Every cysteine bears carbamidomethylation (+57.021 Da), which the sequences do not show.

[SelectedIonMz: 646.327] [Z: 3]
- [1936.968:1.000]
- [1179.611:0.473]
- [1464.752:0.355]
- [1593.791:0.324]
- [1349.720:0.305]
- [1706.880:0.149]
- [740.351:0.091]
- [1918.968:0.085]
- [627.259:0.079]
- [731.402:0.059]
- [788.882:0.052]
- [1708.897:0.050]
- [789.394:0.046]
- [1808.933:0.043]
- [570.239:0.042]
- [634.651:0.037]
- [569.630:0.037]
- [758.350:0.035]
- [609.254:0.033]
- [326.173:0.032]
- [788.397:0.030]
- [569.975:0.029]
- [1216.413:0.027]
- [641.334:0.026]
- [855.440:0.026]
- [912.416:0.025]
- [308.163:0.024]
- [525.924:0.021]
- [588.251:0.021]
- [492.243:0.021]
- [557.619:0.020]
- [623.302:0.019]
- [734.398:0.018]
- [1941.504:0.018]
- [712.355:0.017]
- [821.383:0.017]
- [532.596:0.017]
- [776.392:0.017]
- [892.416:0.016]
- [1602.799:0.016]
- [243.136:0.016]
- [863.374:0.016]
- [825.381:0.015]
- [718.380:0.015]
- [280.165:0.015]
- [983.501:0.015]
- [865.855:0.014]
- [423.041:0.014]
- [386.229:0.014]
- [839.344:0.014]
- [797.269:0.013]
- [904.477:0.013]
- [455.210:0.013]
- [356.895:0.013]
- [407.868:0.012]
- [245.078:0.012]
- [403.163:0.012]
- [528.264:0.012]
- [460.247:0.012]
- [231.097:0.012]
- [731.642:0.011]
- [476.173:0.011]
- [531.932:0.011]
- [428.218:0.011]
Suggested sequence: ETLEDGLPVHDGK[+86.0368]GDIR [probable, 85%] / none of these [outside chance, 15%]
PTMs: hydroxyisobutyrylation on K13
Formula: C82H133N23O31
Calculated mass: 1935.9538 Da
Share of listed intensity explained: 79%
Species: Mus musculus
Measured neutral mass: 1935.959 Da
Order not fixed by the main ion series: G6-L7, P8-V9, H10-D11, G12-K13, G14-D15, I16-R17
Marked peaks:
| m/z | ion |
|---|---|
| 231.097 | b2 |
| 245.078 | ED internal |
| 326.173 | b3-H2O |
| 455.210 | b4-H2O |
| 460.247 | y4 |
| 492.243 | y8++ |
| 531.932 | y14+++ |
| 569.630 | y15+++ |
| 570.239 | b5-H2O |
| 588.251 | b5 |
| 623.302 | b12-H2O++ |
| 627.259 | b6-H2O |
| 731.402 | y6 |
| 740.351 | b7-H2O |
| 758.350 | b7 |
| 788.397 | y14-H2O++ |
| 788.882 | y14-NH3++ |
| 825.381 | b15++ |
| 904.477 | y16++ |
| 983.501 | y8 |
| 1179.611 | y10 |
| 1349.720 | y12 |
| 1464.752 | y13 |
| 1593.791 | y14 |
| 1706.880 | y15 |
| 1936.968 | prec |

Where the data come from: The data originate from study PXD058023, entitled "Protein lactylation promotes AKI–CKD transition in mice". Organism: Mus musculus. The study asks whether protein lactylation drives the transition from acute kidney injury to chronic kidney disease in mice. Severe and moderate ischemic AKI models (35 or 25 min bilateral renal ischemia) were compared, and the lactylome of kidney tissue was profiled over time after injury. Recorded for this sample: material: kidney. Enzyme: trypsin. Data acquired on timsTOF Pro. Note that fragments of known charge are reported as if singly charged.